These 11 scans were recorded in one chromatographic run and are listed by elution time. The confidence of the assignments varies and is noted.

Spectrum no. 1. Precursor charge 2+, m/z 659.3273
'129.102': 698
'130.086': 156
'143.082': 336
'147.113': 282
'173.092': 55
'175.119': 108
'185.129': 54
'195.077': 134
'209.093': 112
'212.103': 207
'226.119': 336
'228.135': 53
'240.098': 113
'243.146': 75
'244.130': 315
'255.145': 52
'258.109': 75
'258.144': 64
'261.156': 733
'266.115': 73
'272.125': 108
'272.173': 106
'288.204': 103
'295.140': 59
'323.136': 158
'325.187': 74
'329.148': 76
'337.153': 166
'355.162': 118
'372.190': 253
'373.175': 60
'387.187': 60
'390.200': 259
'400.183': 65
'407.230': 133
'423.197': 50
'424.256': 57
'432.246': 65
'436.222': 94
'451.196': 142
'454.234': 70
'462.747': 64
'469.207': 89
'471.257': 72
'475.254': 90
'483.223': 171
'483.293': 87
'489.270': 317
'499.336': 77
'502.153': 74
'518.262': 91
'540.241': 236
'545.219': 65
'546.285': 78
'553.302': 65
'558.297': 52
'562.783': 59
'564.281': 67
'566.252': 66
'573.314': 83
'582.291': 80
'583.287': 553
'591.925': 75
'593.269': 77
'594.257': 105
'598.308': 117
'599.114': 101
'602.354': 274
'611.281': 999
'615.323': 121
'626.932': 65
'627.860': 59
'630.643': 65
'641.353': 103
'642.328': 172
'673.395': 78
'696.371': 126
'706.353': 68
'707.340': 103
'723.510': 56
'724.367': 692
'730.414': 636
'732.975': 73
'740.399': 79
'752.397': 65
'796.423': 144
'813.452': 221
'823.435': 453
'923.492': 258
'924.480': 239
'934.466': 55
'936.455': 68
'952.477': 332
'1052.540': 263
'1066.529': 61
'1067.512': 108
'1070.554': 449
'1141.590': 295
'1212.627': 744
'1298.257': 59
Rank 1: no reliable match

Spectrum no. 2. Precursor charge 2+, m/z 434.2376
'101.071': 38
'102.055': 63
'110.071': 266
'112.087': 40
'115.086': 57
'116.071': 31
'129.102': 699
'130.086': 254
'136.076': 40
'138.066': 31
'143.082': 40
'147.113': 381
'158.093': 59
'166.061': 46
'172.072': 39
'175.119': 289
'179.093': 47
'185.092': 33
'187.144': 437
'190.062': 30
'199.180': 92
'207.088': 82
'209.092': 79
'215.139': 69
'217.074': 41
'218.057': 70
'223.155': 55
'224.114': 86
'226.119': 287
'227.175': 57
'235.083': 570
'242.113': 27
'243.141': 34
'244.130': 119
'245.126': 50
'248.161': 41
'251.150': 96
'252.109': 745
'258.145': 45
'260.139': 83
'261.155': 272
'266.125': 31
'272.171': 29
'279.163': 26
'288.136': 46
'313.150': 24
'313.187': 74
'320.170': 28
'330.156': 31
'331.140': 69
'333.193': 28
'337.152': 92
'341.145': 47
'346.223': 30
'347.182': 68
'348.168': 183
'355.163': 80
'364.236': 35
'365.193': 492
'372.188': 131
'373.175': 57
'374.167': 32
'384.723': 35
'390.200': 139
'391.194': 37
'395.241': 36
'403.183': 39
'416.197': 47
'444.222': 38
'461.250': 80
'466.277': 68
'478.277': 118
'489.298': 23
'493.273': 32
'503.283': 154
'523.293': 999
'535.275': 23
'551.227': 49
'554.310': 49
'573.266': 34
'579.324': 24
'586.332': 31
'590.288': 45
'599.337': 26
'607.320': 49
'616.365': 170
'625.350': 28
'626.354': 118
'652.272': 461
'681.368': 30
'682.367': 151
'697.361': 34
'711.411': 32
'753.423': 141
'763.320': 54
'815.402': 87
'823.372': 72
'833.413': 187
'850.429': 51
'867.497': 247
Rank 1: NHLIENK - 0.99
Annotated peaks:
102.055 imm. E
110.071 imm. H
129.102 y1-H2O+
130.086 y1-NH3+
147.113 y1+
224.114 a2+
235.083 b2-NH3+
243.141 y4-H2O++
244.130 y2-NH3+
252.109 b2+
261.155 y2+
347.182 b3-H2O+
348.168 b3-NH3+
364.236 int HLI
365.193 b3+
372.188 y3-H2O+
373.175 y3-NH3+
390.200 y3+
461.250 b4-NH3+
478.277 b4+
503.283 y4+
579.324 a5+
590.288 b5-NH3+
599.337 y5-NH3+
607.320 b5+
616.365 y5+
753.423 y6+

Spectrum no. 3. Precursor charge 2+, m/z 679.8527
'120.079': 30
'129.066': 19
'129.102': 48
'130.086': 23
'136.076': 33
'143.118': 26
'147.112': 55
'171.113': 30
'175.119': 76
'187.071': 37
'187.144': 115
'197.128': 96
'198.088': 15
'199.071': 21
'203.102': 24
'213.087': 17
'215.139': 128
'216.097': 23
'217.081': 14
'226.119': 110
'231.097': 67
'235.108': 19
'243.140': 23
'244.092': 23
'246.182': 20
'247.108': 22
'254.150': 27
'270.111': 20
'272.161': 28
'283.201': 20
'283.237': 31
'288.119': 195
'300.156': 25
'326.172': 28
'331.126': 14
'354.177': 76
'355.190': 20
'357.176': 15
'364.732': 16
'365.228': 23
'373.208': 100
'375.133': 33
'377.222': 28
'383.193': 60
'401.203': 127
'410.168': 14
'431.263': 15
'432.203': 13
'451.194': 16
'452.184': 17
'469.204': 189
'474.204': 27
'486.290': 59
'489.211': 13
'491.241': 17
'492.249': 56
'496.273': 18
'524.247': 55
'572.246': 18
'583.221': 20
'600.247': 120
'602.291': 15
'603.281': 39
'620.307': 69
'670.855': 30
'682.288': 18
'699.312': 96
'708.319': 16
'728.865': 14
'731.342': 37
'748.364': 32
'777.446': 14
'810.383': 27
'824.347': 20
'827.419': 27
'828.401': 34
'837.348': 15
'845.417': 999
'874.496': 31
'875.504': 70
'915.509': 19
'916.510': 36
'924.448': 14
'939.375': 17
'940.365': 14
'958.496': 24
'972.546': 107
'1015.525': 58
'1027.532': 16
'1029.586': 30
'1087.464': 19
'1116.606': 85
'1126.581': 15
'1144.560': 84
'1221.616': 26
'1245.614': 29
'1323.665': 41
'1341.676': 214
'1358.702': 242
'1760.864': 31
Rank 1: ITEGIPQQDMVK - 0.99
Annotated peaks:
129.102 y1-H2O+
130.086 y1-NH3+
143.118 int GI-CO
147.112 y1+
171.113 int GI
187.071 int EG
187.144 a2+
197.128 b2-H2O+
203.102 int TE-CO
213.087 int TE-H2O
215.139 b2+
216.097 int QD-CO
226.119 int PQ
231.097 int TE
244.092 int QD
246.182 y2+
288.119 int TEG
300.156 int EGI
326.172 b3-H2O+
354.177 int PQQ
373.208 a4+
375.133 int QDM
377.222 y3+
383.193 b4-H2O+
401.203 b4+
469.204 int PQQD
474.204 int QDMV
492.249 y4+
496.273 b5-H2O+
600.247 int PQQDM
602.291 y5-H2O+
603.281 y5-NH3+
620.307 y5+
699.312 int PQQDMV
731.342 y6-NH3+
748.364 y6+
845.417 y7+
958.496 y8+
1015.525 y9+
1144.560 y10+
1245.614 y11+
1358.702 precursor+

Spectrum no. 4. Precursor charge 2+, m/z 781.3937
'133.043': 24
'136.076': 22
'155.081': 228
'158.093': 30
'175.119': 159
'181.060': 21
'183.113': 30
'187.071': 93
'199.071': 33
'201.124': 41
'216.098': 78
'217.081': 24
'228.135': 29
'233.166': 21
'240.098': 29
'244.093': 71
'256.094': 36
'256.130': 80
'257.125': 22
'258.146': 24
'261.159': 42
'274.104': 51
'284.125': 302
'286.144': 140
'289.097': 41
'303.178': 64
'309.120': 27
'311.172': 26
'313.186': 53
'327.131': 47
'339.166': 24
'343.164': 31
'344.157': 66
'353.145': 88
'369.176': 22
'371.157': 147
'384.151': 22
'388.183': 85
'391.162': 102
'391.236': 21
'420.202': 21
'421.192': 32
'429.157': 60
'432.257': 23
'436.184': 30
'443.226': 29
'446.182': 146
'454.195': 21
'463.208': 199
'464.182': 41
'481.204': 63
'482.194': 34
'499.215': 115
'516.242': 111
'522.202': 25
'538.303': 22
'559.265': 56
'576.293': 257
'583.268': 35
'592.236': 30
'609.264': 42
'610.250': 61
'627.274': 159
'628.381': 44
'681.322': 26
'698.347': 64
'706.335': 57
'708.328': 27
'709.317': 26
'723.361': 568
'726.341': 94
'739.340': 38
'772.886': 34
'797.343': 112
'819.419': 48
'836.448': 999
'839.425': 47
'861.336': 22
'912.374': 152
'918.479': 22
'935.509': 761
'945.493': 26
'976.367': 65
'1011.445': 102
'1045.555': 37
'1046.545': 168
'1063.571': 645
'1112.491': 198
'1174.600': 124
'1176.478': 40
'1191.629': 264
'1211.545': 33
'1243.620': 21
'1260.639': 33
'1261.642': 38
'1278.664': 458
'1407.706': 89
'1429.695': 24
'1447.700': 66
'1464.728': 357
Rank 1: PGESQQVLFLC(+57.02)QR - 0.99
Annotated peaks:
133.043 imm. C(cam)
155.081 b2+
158.093 y1-NH3+
175.119 y1+
187.071 int GE
199.071 int ES-H2O
216.098 int SQ
217.081 int ES
228.135 int QV
233.166 int LF-CO
256.094 int GES-H2O
256.130 a3+
257.125 int QQ
261.159 int LF
274.104 int GES
284.125 b3+
289.097 int C(+57.02)Q
303.178 y2+
343.164 a4+
344.157 int SQQ
353.145 b4-H2O+
371.157 b4+
421.192 int FLC(+57.02)
443.226 int SQQV
446.182 y3-NH3+
463.208 y3+
481.204 b5-H2O+
482.194 b5-NH3+
499.215 b5+
559.265 y4-NH3+
576.293 y4+
609.264 b6-H2O+
610.250 b6-NH3+
627.274 b6+
698.347 a7+
706.335 y5-NH3+
708.328 b7-H2O+
709.317 b7-NH3+
723.361 y5+
726.341 b7+
772.886 precursor-NH3++
819.419 y6-NH3+
836.448 y6+
839.425 b8+
918.479 y7-NH3+
935.509 y7+
1046.545 y8-NH3+
1063.571 y8+
1174.600 y9-NH3+
1191.629 y9+
1261.642 y10-NH3+
1278.664 y10+
1407.706 y11+
1447.700 y12-NH3+
1464.728 y12+

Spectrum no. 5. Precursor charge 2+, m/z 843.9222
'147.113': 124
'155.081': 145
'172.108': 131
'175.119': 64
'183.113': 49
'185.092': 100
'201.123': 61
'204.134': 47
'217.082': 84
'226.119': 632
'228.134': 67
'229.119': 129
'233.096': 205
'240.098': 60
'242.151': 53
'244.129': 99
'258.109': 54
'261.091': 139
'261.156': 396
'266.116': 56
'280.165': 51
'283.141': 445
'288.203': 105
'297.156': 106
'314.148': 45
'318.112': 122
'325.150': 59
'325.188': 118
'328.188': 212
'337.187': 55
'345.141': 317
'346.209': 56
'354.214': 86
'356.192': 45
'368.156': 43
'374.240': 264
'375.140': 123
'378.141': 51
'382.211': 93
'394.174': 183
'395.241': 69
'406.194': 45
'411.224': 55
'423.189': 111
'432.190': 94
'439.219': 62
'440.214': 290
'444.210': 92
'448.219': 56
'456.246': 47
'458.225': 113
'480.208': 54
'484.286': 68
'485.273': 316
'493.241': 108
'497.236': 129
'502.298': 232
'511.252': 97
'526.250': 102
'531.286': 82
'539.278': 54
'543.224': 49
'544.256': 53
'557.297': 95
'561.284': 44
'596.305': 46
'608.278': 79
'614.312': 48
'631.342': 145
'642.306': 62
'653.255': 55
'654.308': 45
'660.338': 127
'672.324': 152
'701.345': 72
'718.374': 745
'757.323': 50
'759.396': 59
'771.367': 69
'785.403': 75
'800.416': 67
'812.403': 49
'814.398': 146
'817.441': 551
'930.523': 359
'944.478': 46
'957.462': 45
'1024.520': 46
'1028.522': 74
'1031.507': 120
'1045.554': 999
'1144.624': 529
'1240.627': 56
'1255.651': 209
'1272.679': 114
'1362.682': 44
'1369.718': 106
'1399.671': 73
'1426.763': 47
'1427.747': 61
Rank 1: no reliable match

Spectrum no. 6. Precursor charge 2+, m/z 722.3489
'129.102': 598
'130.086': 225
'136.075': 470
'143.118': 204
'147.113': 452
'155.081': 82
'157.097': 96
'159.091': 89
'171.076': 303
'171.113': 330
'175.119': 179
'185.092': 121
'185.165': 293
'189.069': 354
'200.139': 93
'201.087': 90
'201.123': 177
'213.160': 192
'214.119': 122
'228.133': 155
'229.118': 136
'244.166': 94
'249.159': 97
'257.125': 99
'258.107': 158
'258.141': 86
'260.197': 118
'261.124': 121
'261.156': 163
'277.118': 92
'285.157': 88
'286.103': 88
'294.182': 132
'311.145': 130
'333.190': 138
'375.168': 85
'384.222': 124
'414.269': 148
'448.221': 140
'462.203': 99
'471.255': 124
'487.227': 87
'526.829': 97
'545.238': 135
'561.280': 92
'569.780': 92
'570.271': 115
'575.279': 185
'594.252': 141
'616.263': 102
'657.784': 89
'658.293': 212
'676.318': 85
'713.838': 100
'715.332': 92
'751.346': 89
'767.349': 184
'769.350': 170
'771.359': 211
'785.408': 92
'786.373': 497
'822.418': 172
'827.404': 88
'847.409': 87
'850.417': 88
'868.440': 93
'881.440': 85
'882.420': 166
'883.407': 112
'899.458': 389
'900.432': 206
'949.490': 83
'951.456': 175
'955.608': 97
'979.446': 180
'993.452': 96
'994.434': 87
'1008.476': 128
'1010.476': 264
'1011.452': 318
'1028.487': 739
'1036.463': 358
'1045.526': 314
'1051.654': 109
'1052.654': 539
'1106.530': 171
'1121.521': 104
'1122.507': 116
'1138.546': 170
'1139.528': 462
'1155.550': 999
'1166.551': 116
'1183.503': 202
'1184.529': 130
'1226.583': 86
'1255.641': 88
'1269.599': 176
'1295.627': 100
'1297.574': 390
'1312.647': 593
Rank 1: MGVQEIAVEGFNK + a sodium ion in place of a proton (+21.982 Da) (site open) - 0.90
Annotated peaks:
129.102 y1-H2O+
130.086 y1-NH3+
147.113 y1+
189.069 b2+
261.156 y2+
285.157 int GVQ
448.221 y4-NH3+
545.238 b5+
569.780 y10-H2O++
570.271 y10-NH3++
616.263 y5+
713.838 precursor-NH3++
715.332 y6+
769.350 y7-NH3+
786.373 y7+
881.440 y8-H2O+
882.420 y8-NH3+
899.458 y8+
951.456 a9+
979.446 b9+
1008.476 a10+
1010.476 y9-H2O+
1028.487 y9+
1036.463 b10+
1138.546 y10-H2O+
1139.528 y10-NH3+
1255.641 y11+
1295.627 y12-NH3+
1297.574 b12+
1312.647 y12+

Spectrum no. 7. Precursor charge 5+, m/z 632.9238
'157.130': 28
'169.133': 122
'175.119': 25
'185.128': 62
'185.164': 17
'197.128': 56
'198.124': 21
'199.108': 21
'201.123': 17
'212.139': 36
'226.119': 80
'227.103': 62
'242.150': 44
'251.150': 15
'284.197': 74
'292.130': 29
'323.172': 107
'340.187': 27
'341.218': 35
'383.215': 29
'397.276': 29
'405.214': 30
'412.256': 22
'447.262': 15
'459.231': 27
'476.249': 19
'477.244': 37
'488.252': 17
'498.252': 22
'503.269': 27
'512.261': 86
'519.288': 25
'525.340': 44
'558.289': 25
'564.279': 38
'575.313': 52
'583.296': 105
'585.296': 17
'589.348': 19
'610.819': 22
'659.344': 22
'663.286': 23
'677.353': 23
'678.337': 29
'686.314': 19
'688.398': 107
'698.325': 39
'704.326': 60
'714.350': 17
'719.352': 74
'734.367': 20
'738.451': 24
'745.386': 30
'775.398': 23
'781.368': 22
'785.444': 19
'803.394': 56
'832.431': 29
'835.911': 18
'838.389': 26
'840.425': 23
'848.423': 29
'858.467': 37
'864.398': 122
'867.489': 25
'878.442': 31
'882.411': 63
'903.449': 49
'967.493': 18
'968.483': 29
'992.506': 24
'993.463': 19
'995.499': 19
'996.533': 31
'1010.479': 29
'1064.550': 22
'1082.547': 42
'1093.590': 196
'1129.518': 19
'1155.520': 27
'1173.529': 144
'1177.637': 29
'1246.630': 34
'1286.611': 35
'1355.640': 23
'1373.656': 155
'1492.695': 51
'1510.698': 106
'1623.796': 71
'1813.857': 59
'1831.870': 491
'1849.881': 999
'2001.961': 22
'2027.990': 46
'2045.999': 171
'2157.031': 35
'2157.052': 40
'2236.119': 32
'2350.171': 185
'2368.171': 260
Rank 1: not identified

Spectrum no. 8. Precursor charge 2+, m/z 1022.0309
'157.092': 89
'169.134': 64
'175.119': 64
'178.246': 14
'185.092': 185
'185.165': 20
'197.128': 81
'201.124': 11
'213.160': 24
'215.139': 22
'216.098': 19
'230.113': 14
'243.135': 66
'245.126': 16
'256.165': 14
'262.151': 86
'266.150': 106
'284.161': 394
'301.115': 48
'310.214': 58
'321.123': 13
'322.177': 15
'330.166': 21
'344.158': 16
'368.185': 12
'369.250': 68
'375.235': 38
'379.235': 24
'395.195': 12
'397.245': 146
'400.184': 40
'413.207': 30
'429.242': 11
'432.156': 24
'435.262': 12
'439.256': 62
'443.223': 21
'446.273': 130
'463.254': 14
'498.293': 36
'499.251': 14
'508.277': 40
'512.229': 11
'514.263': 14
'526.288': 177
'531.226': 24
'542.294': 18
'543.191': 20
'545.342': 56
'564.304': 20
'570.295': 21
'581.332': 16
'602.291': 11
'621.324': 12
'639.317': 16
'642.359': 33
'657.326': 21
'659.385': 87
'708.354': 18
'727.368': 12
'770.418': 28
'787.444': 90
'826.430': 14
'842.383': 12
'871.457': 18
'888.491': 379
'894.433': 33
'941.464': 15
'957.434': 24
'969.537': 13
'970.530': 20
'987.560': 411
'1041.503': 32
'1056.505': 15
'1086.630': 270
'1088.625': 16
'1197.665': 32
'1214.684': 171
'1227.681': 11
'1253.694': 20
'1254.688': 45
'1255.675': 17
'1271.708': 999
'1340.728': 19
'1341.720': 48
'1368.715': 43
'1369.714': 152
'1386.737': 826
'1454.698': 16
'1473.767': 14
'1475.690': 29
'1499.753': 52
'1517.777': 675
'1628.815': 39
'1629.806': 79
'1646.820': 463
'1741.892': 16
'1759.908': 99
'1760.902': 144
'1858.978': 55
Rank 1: SPVLEMN(+0.98)GQVVTQNVAISR - 0.99
Annotated peaks:
169.134 int PV-CO
175.119 y1+
185.092 b2+
185.165 int VL-CO
197.128 int PV
201.124 int VT
213.160 int VL
215.139 int LE-CO
230.113 int TQ
243.135 int LE
245.126 y2-NH3+
256.165 a3+
262.151 y2+
266.150 b3-H2O+
284.161 b3+
301.115 int N(+0.98)GQ
310.214 int PVL
344.158 int TQN
369.250 a4+
375.235 y3+
379.235 b4-H2O+
397.245 b4+
400.184 int N(+0.98)GQV
429.242 y4-NH3+
432.156 int MN(+0.98)GQ
439.256 int PVLE
443.223 int VTQN
446.273 y4+
498.293 a5+
508.277 b5-H2O+
526.288 b5+
545.342 y5+
570.295 int PVLEM
639.317 b6-H2O+
642.359 y6-NH3+
657.326 b6+
659.385 y6+
770.418 y7-NH3+
787.444 y7+
871.457 y8-NH3+
888.491 y8+
957.434 b9+
970.530 y9-NH3+
987.560 y9+
1056.505 b10+
1086.630 y10+
1197.665 y11-NH3+
1214.684 y11+
1253.694 y12-H2O+
1254.688 y12-NH3+
1271.708 y12+
1368.715 y13-H2O+
1369.714 y13-NH3+
1386.737 y13+
1517.777 y14+
1628.815 y15-H2O+
1629.806 y15-NH3+
1646.820 y15+
1741.892 y16-H2O+
1759.908 y16+
1760.902 y16+ isotope
1858.978 y17+

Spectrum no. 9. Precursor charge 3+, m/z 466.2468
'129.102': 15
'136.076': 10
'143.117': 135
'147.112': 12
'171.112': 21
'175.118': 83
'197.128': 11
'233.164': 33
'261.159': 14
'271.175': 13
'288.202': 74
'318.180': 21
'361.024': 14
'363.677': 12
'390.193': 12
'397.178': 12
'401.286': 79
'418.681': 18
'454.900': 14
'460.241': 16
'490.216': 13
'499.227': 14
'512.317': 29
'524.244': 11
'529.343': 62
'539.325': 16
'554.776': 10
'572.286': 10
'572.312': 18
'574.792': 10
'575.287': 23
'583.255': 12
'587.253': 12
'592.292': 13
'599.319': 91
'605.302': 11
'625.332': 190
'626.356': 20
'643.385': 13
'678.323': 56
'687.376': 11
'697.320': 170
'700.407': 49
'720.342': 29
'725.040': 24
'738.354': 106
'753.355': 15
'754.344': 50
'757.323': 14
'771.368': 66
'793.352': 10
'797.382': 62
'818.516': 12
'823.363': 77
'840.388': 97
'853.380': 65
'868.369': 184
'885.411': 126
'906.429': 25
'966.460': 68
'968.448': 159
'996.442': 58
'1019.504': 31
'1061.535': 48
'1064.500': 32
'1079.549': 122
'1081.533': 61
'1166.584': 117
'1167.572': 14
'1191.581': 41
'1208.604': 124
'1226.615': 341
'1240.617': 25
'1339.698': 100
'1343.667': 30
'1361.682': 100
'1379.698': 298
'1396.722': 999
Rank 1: GLFIIDGNQILR with a calcium ion in place of two protons (+37.947 Da); the site is not settled - 0.90
Annotated peaks:
143.117 a2+
171.112 b2+
175.118 y1+
271.175 y2-NH3+
288.202 y2+
318.180 b3+
401.286 y3+
418.681 y7-NH3++
460.241 precursor-H2O+++
512.317 y4-NH3+
529.343 y4+
605.302 y10-NH3++
626.356 y5-NH3+
643.385 y5+
697.320 b6+
700.407 y6+
754.344 b7+
853.380 y7+
966.460 y8+
968.448 a9+
996.442 b9+
1061.535 y9-H2O+
1079.549 y9+
1208.604 y10-H2O+
1226.615 y10+
1339.698 y11+
1396.722 precursor+

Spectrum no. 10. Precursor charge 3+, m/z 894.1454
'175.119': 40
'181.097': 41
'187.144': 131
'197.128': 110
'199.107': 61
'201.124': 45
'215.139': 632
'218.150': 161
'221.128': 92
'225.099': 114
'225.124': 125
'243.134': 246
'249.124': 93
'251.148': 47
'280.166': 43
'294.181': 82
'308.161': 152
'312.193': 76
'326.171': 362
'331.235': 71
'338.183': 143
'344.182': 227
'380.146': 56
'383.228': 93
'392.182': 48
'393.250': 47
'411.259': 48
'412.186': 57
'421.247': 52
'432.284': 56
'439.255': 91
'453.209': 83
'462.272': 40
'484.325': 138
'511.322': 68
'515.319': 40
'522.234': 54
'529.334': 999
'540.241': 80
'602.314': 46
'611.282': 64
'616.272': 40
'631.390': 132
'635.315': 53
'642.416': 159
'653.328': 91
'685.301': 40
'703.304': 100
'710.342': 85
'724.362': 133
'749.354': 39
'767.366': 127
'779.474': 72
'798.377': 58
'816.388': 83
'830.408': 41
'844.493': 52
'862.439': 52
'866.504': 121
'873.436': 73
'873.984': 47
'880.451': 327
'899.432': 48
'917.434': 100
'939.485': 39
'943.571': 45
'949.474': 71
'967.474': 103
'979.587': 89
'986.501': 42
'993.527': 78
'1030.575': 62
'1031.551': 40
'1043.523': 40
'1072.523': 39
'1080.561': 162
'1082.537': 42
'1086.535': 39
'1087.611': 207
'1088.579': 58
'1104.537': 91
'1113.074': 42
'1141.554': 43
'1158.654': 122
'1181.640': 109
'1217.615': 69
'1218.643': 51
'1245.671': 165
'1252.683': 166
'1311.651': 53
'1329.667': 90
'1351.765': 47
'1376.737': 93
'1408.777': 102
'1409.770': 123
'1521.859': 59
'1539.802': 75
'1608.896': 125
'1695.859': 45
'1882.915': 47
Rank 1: none found

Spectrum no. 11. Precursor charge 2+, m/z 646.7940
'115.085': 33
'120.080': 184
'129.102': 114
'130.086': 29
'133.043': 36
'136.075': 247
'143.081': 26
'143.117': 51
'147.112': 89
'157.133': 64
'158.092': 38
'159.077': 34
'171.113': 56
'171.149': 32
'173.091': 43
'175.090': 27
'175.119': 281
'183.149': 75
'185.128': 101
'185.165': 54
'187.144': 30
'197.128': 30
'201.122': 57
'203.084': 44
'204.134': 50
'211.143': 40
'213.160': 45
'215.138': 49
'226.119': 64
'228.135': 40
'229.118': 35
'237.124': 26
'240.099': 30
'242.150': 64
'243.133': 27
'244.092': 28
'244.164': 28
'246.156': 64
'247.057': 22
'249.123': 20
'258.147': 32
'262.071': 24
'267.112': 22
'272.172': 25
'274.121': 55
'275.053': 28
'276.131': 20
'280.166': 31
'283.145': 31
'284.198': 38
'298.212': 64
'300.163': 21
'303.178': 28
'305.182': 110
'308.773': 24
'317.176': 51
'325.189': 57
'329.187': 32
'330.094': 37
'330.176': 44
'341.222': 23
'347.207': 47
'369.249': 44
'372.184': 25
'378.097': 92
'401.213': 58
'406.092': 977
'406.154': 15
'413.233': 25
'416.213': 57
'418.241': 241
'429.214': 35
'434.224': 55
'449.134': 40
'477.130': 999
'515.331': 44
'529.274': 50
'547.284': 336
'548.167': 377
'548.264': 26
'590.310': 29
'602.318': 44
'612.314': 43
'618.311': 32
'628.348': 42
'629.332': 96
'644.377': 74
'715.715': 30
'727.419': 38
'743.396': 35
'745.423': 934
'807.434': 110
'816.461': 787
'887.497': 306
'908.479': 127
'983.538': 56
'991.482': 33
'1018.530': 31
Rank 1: C(+39.99)MMAAVVEATAR - 0.75
Annotated peaks:
115.085 int AA-CO
143.081 int AA
143.117 int AV-CO
158.092 y1-NH3+
171.113 int AV
173.091 int AT
175.090 int MA-CO
175.119 y1+
201.122 int VE-CO
203.084 int MA
229.118 int VE
242.150 int AAV
246.156 y2+
247.057 a2+
274.121 int MAA
275.053 b2+
330.176 y3-NH3+
347.207 y3+
378.097 a3+
401.213 y4-NH3+
406.092 b3+
418.241 y4+
449.134 a4+
477.130 b4+
529.274 y5-H2O+
547.284 y5+
548.167 b5+
628.348 y6-H2O+
629.332 y6-NH3+
727.419 y7-H2O+
745.423 y7+
816.461 y8+
887.497 y9+
1018.530 y10+

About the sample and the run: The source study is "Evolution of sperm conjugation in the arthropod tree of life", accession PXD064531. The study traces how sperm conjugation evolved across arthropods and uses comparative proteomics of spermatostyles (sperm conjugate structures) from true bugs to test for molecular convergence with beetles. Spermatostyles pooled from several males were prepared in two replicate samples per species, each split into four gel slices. Sample details: organism: Cuerna striata; material: spermatostyles (pooled from several males); extract: SDS-PAGE gel slice, in-gel tryptic digest; fraction: gel slice 4. Digestion: trypsin. MS used: Orbitrap Fusion Lumos.